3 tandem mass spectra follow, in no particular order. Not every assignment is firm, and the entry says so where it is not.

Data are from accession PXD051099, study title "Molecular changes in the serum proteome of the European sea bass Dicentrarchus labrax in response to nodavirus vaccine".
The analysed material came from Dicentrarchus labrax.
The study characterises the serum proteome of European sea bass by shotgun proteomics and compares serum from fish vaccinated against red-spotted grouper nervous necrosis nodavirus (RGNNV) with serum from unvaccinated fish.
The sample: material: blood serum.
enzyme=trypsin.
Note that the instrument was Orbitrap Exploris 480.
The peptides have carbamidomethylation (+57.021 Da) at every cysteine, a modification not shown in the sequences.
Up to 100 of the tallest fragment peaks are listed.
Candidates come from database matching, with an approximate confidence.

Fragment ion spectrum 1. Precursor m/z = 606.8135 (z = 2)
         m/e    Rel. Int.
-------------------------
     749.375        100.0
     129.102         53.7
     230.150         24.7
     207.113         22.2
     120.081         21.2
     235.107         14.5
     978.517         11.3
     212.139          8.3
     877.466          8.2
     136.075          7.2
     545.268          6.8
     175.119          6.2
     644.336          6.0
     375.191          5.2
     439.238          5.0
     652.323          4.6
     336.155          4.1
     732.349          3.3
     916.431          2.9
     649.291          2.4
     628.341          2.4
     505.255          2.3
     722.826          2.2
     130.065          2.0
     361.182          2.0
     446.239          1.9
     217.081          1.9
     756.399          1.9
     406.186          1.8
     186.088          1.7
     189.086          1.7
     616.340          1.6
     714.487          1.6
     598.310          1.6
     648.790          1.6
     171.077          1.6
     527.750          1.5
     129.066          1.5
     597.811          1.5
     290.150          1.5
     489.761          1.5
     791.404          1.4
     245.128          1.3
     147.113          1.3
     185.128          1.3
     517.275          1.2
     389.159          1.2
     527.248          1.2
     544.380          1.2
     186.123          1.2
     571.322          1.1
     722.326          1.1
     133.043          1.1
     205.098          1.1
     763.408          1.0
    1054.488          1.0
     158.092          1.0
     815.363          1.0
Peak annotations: y1 +R at 175.119; y3 +CA at 406.186; y4 +V at 505.255; y5 +F at 652.323; y6 +P at 749.375; y6++ at 375.191; y7 +K at 877.466; y7++ at 439.238; y8 +T at 978.517; y8++ at 489.761; b2 +SF at 235.107; b3 +T at 336.155; y1-NH3 at 158.092; y3-NH3 at 389.159; y6-NH3 at 732.349; b4-H2O at 446.239; a2 at 207.113; precursor-H2O++ at 597.811; int TK-H2O at 212.139; int TK at 230.150; int PF at 245.128; imm. F at 120.081; imm. C(cam) at 133.043; precursor-H2O++ M+1 at 598.310
Top hit: SFTKPFVCAR (confidence 0.99)
Monoisotopic mass: 1211.6121 Da
Mass error: +0.3 ppm
Explained intensity: 68%
Protein's organism: Dicentrarchus labrax

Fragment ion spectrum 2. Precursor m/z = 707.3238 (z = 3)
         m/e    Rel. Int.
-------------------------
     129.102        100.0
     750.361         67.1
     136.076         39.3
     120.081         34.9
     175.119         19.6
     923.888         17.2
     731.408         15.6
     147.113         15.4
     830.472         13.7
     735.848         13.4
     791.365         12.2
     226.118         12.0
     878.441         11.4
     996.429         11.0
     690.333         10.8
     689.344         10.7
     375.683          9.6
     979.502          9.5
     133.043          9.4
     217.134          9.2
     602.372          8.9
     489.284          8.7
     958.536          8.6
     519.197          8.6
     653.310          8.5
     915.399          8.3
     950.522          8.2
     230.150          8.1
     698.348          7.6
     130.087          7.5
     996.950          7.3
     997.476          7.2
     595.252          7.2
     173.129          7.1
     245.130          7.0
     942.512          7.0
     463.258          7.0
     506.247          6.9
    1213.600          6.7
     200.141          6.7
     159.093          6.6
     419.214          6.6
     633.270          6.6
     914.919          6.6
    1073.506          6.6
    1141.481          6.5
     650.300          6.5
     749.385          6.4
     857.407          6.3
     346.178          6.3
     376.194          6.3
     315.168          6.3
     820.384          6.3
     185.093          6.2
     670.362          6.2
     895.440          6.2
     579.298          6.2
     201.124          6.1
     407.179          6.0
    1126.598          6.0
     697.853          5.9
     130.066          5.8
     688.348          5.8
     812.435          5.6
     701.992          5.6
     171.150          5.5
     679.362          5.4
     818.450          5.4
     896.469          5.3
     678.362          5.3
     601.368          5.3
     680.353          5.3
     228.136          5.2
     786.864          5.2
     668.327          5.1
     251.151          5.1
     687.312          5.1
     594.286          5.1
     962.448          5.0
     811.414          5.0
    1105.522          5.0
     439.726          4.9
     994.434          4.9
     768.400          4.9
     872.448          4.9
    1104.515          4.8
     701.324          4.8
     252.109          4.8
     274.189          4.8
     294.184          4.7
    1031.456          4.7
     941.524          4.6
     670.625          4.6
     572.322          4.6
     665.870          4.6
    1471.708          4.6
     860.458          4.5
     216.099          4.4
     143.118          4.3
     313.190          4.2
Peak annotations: -
Top hit: none found

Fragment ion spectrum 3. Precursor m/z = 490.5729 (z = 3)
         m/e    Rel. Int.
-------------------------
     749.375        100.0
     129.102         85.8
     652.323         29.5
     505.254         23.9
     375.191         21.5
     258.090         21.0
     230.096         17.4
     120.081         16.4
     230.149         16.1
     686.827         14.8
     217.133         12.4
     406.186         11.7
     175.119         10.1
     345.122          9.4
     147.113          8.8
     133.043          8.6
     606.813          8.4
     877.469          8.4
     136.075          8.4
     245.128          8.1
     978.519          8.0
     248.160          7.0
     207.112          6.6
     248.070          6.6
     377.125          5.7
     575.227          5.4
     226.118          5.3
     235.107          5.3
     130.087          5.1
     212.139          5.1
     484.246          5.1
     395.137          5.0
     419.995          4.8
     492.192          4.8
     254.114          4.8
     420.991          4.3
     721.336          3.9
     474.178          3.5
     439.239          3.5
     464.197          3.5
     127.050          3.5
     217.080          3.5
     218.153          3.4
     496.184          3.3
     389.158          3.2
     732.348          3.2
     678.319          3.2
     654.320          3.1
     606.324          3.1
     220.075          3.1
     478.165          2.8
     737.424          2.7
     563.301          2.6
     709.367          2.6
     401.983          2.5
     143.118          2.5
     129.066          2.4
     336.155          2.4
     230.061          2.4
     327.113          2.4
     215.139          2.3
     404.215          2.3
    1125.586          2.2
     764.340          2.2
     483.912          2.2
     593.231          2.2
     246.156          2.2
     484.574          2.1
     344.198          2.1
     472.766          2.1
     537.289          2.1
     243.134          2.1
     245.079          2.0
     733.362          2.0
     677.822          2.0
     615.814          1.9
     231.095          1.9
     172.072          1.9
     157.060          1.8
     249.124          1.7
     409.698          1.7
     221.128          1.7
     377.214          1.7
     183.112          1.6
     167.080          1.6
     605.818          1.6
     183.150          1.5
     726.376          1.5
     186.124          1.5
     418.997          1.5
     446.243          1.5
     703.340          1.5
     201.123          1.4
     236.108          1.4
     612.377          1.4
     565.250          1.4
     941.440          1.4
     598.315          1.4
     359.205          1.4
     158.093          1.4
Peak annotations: y1 +R at 175.119; y2 +A at 246.156; y3 +C at 406.186; y4 +V at 505.254; y5 +F at 652.323; y6 +P at 749.375; y6++ at 375.191; y7 +K at 877.469; y7++ at 439.239; y8 +T at 978.519; y9 +F at 1125.586; y9++ at 563.301; y10++ +S at 606.813; y11++ +C at 686.827; b2 +PC at 258.090; b3 +S at 345.122; b4 +F at 492.192; b6 +TK at 721.336; b7++ +P at 409.698; y1-NH3 at 158.093; y3-NH3 at 389.158; y6-NH3 at 732.348; y11-H2O++ at 677.822; y11-NH3++ at 678.319; b3-H2O at 327.113; b4-H2O at 474.178; b5-H2O at 575.227; a2 at 230.096; a4 at 464.197; int SF-CO at 207.112; int TK-H2O at 212.139; int PF-CO at 217.133; int CS-CO at 220.075; int FT-CO at 221.128; int CS-H2O at 230.061; int TK at 230.149; int SF at 235.107; int PF at 245.128; int CS at 248.070; int FT at 249.124; int SFT at 336.155; int PFV at 344.198; int CSF-H2O at 377.125; int CSF at 395.137; int CSFT at 496.184; imm. F at 120.081; imm. C(cam) at 133.043
Top hit: PCSFTKPFVCAR (confidence 0.99)
Monoisotopic mass: 1468.6955 Da
Mass error: +0.9 ppm
Explained intensity: 66%
Protein's organism: Dicentrarchus labrax